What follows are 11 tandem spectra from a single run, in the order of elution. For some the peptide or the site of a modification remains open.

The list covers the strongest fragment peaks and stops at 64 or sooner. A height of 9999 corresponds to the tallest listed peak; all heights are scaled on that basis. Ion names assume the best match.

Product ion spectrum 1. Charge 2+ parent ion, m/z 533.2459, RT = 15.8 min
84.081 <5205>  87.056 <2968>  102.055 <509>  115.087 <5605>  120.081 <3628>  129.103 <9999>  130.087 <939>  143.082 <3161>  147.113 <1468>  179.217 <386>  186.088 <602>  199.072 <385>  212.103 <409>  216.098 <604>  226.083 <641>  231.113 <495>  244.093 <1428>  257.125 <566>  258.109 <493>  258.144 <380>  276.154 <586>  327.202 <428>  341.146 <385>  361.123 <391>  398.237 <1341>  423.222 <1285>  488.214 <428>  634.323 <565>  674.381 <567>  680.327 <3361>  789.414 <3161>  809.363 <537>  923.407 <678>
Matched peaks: K-NH3 immonium at 84.081; N immonium at 87.056; E immonium at 102.055; a2 at 115.087; F immonium at 120.081; y1-H2O at 129.103; y1-NH3 at 130.087; b2 at 143.082; y1 at 147.113; internal AN at 186.088; internal NE-CO at 216.098; internal NE-H2O at 226.083; internal NE at 244.093; b3 at 257.125; internal EGA at 258.109; y2-H2O at 258.144; y2 at 276.154; y3 at 423.222; y6 at 680.327; y7 at 809.363; y8 at 923.407
Rank 1: AANEGAT(fo)FEK
Match probability: 0.85

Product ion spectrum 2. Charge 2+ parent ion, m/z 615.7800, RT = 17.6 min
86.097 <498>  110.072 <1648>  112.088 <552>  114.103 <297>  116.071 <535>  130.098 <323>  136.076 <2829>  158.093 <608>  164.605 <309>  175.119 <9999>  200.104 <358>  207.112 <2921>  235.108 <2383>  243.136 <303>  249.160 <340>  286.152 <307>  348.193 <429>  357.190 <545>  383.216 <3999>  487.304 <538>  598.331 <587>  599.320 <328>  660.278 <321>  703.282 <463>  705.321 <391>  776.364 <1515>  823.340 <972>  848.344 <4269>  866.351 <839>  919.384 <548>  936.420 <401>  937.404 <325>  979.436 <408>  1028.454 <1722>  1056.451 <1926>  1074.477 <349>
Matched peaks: L/I immonium at 86.097; H immonium at 110.072; R-NH3 immonium at 112.088; Y immonium at 136.076; y1-NH3 at 158.093; y1 at 175.119; a2 at 207.112; b2 at 235.108; b3 at 348.193; y3 at 383.216; y6-NH3 at 703.282; b7 at 848.344; b8 at 919.384; b9 at 1056.451
Rank 1: AYLYAEDAHR and a sodium ion in place of a proton (+21.982 Da), position not fixed by the fragments
Match probability: 0.85

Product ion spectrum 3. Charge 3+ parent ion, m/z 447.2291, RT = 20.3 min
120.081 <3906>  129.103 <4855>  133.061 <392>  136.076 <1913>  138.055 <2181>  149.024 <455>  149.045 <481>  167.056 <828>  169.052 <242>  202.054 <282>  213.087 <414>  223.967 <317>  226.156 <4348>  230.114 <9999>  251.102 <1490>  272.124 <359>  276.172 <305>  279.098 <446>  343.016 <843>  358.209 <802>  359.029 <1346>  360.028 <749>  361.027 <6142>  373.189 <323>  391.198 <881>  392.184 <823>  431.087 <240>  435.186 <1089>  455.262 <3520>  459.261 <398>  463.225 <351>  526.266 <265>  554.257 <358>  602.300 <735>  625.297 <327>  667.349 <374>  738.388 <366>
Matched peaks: F immonium at 120.081; y1 at 133.061; Y immonium at 136.076; y2-NH3 at 213.087; internal PK at 226.156; y2 at 230.114; internal DY-CO at 251.102; b2 at 276.172; internal DY at 279.098; y3 at 358.209; b3-H2O at 373.189; b3 at 391.198; internal DYI at 392.184; y4 at 455.262; a4 at 526.266; b4 at 554.257; y5 at 602.300; b5 at 667.349; b6 at 738.388
Rank 1: FKDYIAM(ox)PKPN
Match probability: 0.99

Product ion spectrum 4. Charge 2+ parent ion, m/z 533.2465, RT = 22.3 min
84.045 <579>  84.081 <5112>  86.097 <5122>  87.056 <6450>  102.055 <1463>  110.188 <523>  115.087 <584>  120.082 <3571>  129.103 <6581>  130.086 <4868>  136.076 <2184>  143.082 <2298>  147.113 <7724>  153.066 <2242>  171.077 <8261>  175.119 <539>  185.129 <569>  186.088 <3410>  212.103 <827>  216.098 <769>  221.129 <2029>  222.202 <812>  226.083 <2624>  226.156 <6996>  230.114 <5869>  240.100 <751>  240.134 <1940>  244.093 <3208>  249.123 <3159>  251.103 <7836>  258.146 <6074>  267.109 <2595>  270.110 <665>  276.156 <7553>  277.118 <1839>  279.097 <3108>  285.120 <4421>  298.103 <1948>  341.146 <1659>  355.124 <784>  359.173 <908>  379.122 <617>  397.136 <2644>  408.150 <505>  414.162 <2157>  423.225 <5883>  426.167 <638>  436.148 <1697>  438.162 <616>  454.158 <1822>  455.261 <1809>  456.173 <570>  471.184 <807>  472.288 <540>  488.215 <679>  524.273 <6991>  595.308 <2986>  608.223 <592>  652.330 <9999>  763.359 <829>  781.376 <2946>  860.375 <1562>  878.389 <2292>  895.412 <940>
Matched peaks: E-H2O immonium at 84.045; K-NH3 immonium at 84.081; N immonium at 87.056; E immonium at 102.055; F immonium at 120.082; y1-H2O at 129.103; y1-NH3 at 130.086; a2 at 143.082; y1 at 147.113; b2-H2O at 153.066; b2 at 171.077; internal AN at 186.088; internal GAT-H2O at 212.103; internal NE-CO at 216.098; internal TF-CO at 221.129; internal NE-H2O at 226.083; internal GAT at 230.114; internal NE at 244.093; internal TF at 249.123; y2-H2O at 258.146; b3-H2O at 267.109; y2 at 276.156; internal FE at 277.118; b3 at 285.120; b4-NH3 at 397.136; b4 at 414.162; y3 at 423.225; b5-NH3 at 454.158; b5 at 471.184; y4 at 524.273; y5 at 595.308; y6 at 652.330; y7-H2O at 763.359; y7 at 781.376; y8-NH3 at 878.389; y8 at 895.412
Rank 1: (fo)-AANEGATFEK
Match probability: 0.85

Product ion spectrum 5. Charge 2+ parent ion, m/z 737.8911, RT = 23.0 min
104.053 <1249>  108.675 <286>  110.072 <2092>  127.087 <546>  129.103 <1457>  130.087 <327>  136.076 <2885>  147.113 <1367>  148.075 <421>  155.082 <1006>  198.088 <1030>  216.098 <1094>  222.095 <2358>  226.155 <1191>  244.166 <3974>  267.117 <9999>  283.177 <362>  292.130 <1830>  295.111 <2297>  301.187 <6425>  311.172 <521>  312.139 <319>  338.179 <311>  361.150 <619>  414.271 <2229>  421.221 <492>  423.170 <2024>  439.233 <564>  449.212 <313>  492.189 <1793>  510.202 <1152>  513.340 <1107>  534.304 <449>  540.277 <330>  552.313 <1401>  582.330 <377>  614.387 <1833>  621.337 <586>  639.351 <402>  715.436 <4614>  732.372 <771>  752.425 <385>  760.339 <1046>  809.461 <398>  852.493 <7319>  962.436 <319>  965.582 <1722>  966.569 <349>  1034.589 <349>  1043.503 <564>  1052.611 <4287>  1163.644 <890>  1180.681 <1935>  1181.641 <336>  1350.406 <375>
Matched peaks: M immonium at 104.053; H immonium at 110.072; internal GP-CO at 127.087; y1-H2O at 129.103; y1-NH3 at 130.087; Y immonium at 136.076; y1 at 147.113; internal GP at 155.082; internal QS-H2O at 198.088; internal QS at 216.098; y2-H2O at 226.155; y2 at 244.166; a2 at 267.117; y3-H2O at 283.177; internal YQ at 292.130; b2 at 295.111; y3 at 301.187; y4 at 414.271; b3 at 423.170; internal SLHT at 439.233; b4-H2O at 492.189; b4 at 510.202; y5 at 513.340; y11-NH3 2+ at 582.330; y6 at 614.387; y7 at 715.436; b6 at 760.339; y8 at 852.493; b8 at 962.436; y9 at 965.582; b9-H2O at 1043.503; y10 at 1052.611; y11-NH3 at 1163.644
Rank 1: MYQSLHTTVIGPK
Match probability: 0.99

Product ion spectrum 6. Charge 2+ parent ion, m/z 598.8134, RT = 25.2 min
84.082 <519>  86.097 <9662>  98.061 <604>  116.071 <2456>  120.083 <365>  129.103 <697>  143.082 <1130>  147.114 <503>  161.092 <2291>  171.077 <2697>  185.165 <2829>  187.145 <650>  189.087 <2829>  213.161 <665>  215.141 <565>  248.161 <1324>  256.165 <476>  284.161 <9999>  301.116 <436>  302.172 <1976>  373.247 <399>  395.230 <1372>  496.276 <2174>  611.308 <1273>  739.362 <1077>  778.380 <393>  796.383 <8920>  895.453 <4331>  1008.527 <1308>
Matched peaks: K-NH3 immonium at 84.082; L/I immonium at 86.097; F immonium at 120.083; y1-H2O at 129.103; y1 at 147.114; a2 at 161.092; b2-H2O at 171.077; internal LV-CO at 185.165; internal TL-CO at 187.145; b2 at 189.087; internal LV at 213.161; internal TL at 215.141; y2 at 248.161; b3-H2O at 284.161; internal GQD at 301.116; b3 at 302.172; y3 at 395.230; y4 at 496.276; y5 at 611.308; y6 at 739.362; y7-H2O at 778.380; y7 at 796.383; y8 at 895.453; y9 at 1008.527
Rank 1: STLVGQDTFTK
Match probability: 0.75

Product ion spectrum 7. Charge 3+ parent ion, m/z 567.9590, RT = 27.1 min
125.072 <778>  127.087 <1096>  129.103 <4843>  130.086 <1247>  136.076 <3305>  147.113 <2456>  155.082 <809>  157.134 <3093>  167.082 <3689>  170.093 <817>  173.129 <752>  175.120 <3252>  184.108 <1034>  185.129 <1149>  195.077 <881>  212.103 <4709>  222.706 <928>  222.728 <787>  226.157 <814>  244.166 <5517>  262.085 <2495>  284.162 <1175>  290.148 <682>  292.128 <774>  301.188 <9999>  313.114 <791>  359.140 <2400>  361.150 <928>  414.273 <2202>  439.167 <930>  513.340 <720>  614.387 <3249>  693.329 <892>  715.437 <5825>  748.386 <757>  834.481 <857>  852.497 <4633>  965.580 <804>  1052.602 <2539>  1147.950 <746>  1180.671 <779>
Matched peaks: internal GP-CO at 127.087; y1-H2O at 129.103; y1-NH3 at 130.086; Y immonium at 136.076; y1 at 147.113; internal GP at 155.082; a2 at 184.108; b2-NH3 at 195.077; b2 at 212.103; y2-H2O at 226.157; y2 at 244.166; internal NM(ox) at 262.085; y3-NH3 at 284.162; internal YQ at 292.128; y3 at 301.188; b3 at 359.140; y4 at 414.273; internal M(ox)YQ at 439.167; y5 at 513.340; y6 at 614.387; y7 at 715.437; y8-H2O at 834.481; y8 at 852.497; y9 at 965.580; y10 at 1052.602; y11 at 1180.671
Rank 1: PNM(ox)YQSLHTTVIGPK
Match probability: 0.99

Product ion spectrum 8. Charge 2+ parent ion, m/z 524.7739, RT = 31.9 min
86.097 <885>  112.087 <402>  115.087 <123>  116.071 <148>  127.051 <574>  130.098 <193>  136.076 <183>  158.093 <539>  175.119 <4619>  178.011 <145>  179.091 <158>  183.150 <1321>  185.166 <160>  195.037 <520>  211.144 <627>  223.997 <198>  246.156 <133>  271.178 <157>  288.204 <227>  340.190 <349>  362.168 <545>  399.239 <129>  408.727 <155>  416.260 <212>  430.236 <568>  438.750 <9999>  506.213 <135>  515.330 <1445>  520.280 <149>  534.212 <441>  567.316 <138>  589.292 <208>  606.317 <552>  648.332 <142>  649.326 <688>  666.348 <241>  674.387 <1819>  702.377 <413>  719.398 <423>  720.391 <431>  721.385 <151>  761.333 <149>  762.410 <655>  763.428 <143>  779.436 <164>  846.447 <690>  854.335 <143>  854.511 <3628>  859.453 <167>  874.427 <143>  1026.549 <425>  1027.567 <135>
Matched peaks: L/I immonium at 86.097; R-NH3 immonium at 112.087; y1-NH3 at 158.093; y1 at 175.119; b2 at 195.037; y2-NH3 at 271.178; y2 at 288.204; y3-NH3 at 399.239; y3 at 416.260; y4 at 515.330; b5 at 534.212; internal PLEVQ at 567.316; b7 at 761.333; y7 at 854.511; b8 at 874.427
Rank 1: GDPLEVQIR, carrying a sodium ion in place of a proton (+21.982 Da) at an undetermined site
Match probability: 0.90

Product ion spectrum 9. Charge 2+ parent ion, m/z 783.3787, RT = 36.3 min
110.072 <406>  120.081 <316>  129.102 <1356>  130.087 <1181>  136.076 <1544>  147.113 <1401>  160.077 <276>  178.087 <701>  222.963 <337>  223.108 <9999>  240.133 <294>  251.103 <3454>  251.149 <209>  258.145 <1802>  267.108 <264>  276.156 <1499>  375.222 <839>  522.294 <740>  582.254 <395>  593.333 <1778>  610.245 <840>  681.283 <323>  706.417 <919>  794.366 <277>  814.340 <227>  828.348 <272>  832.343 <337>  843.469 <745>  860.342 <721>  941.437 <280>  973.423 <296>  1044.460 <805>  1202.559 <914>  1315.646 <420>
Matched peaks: H immonium at 110.072; F immonium at 120.081; y1-H2O at 129.102; y1-NH3 at 130.087; Y immonium at 136.076; y1 at 147.113; a2 at 223.108; b2 at 251.103; internal HI at 251.149; y2-H2O at 258.145; internal EH at 267.108; y2 at 276.156; y3 at 375.222; y4 at 522.294; y5 at 593.333; y6 at 706.417; a7 at 832.343; y7 at 843.469; b7 at 860.342; b8 at 973.423; b9 at 1044.460; y10 at 1202.559; y11 at 1315.646
Rank 1: SYLS(fo)DEHIAFVEK
Match probability: 0.85

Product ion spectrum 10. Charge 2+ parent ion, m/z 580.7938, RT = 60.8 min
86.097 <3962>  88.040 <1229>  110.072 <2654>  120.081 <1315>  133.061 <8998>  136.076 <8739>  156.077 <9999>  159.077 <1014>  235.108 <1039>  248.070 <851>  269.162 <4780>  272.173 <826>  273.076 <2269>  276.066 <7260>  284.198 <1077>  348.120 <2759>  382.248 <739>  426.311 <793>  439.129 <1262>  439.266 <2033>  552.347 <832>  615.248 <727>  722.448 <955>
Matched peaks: L/I immonium at 86.097; a1 at 88.040; H immonium at 110.072; Y immonium at 136.076; y1 at 156.077; internal YA at 235.108; a2 at 248.070; y2 at 269.162; b2 at 276.066; internal AVL at 284.198; y3 at 382.248; b3 at 439.129; y4 at 439.266; y5 at 552.347; y7 at 722.448
Rank 1: DC(cam)YAVLGIIH
Match probability: 0.99

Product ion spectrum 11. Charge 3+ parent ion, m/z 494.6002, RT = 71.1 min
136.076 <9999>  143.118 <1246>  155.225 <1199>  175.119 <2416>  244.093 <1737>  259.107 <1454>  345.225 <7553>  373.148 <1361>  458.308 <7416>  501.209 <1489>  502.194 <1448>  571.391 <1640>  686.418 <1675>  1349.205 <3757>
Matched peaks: Y immonium at 136.076; y1 at 175.119; internal NE at 244.093; b2-NH3 at 259.107; y3 at 345.225; b3-NH3 at 373.148; y4 at 458.308; b4-H2O at 501.209; b4-NH3 at 502.194; y5 at 571.391; y6 at 686.418
Rank 1: QFNEIYDLLAVR with an M+1 precursor
Match probability: 0.90

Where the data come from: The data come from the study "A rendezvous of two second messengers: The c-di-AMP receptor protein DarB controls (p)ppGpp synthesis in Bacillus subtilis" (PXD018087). Taxon: Bacillus subtilis subsp. subtilis str. 168. The study sought binding partners of the c-di-AMP receptor protein DarB in Bacillus subtilis. His-tagged DarB immobilised on a Ni-NTA column was incubated with B. subtilis crude extract, with an empty vector column as control. In vivo, Strep-tagged DarB or an empty vector was enriched from cells grown at low or high potassium, and co-eluting proteins were identified by LC-MS/MS of gel bands. Recorded for this sample: strain: 168; material: affinity pull-down eluate; extract: SDS-PAGE gel band, in-gel trypsin digest. Digestion protease: trypsin. Precursor fragmentation: HCD.